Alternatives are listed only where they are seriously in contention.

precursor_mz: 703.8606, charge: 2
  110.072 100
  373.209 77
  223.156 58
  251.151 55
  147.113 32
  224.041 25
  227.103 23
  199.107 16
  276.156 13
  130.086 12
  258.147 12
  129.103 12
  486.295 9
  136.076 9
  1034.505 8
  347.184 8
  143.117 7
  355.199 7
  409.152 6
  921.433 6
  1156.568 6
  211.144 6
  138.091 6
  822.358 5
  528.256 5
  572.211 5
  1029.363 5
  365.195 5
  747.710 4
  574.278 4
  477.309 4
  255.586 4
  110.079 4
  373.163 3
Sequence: HLNYMYVLPEK, 99%
Formula: C66H99N15O17S | Theoretical neutral mass: 1405.7064 Da | Precursor error: +0.2 ppm | Backbone bonds with an ion: 8 of 10 | Source protein: RsbT co-antagonist protein RsbRB (rsbRB, O34860) | Taxon: Bacillus subtilis | Observed mass: 1405.707 Da
Assignments: 110.072 -> imm. H | 373.209 -> y3 | 223.156 -> a2 | 251.151 -> b2 | 147.113 -> y1 | 227.103 -> int. PE | 199.107 -> int. PE-CO | 276.156 -> y2 | 130.086 -> y1-NH3 | 258.147 -> y2-H2O | 129.103 -> y1-H2O | 486.295 -> y4 | 136.076 -> imm. Y | 1034.505 -> b8 | 347.184 -> b3-H2O | 355.199 -> y3-H2O | 409.152 -> int. NYM | 921.433 -> b7 | 1156.568 -> y9 | 211.144 -> int. LP | 822.358 -> b6 | 528.256 -> b4 | 365.195 -> b3

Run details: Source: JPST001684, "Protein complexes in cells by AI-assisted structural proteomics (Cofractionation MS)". Sample: Bacillus subtilis subsp. subtilis str. 168. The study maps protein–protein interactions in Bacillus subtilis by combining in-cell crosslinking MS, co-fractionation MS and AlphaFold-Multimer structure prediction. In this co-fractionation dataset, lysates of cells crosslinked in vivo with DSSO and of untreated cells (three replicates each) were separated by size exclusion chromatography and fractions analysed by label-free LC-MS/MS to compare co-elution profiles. The sample: strain: 168. The protease used was trypsin. The peptides were measured on Q Exactive.